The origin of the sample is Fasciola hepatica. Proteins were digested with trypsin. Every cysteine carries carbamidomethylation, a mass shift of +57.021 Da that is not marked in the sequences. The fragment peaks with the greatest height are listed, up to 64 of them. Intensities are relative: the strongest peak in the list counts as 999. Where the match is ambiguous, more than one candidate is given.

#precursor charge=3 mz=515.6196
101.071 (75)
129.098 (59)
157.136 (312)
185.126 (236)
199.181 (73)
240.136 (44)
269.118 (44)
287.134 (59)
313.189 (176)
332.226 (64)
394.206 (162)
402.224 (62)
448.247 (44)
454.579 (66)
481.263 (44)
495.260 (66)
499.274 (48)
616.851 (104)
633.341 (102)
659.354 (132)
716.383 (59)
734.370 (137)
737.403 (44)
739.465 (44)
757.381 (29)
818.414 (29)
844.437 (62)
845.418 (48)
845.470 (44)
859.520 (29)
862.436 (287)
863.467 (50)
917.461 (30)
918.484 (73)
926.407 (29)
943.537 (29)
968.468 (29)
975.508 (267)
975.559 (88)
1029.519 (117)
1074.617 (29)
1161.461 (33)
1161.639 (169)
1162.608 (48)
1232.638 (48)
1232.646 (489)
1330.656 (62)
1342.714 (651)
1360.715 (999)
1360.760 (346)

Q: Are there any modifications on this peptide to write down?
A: Negative.

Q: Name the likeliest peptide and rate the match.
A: ALQASVIQTWDGKK (99%)

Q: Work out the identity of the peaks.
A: {"1360.715": "y12", "1342.714": "y12-H2O", "1232.646": "y11", "157.136": "a2", "862.436": "y7", "975.508": "y8", "185.126": "b2", "313.189": "b3", "1161.639": "y10", "734.370": "y6", "633.341": "y5", "101.071": "Q immonium", "332.226": "y3", "844.437": "y7-H2O", "287.134": "int(QAS)", "716.383": "y6-H2O", "845.418": "y7-NH3", "737.403": "y13²⁺"}

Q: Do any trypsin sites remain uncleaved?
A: Missed cleavages: 1; C-terminal to K13.

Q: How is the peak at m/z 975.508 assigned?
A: Peak at m/z 975.508, assigned y8: the last 8 residues (IQTWDGKK), charge 1+.

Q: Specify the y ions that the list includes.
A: y3, y5, y6, y7, y8, y10, y11, y12 and y13.